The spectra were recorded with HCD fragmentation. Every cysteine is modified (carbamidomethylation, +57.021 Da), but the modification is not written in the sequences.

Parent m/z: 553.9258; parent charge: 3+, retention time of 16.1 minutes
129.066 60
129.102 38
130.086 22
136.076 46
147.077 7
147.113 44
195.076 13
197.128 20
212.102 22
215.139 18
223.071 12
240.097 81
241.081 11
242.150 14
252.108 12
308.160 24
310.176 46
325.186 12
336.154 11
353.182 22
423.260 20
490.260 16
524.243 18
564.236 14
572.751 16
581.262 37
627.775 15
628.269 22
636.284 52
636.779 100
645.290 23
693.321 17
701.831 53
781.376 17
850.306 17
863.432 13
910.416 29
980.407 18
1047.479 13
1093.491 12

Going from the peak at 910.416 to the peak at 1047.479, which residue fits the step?
Delta = 137.063; match: histidine (H) (residue mass 137.059).

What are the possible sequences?
EQLQNHENEDIYK - high, 99%

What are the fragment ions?
147.113  y1+
310.176  y2+
423.260  y3+
781.376  y6+
910.416  y7+
1047.479  y8+
524.243  y8++
581.262  y9++
645.290  y10++
701.831  y11++
129.102  y1-H2O+
130.086  y1-NH3+
147.077  y2-NH3++
572.751  y9-NH3++
636.284  y10-H2O++
636.779  y10-NH3++
693.321  y11-NH3++
240.097  b2-H2O+
241.081  b2-NH3+
353.182  b3-H2O+
242.150  int. QL
252.108  int. NH
136.076  imm Y

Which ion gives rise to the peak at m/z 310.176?
The ion observed at m/z 310.176 is y2+. It represents the last 2 residues (YK), charge 1+.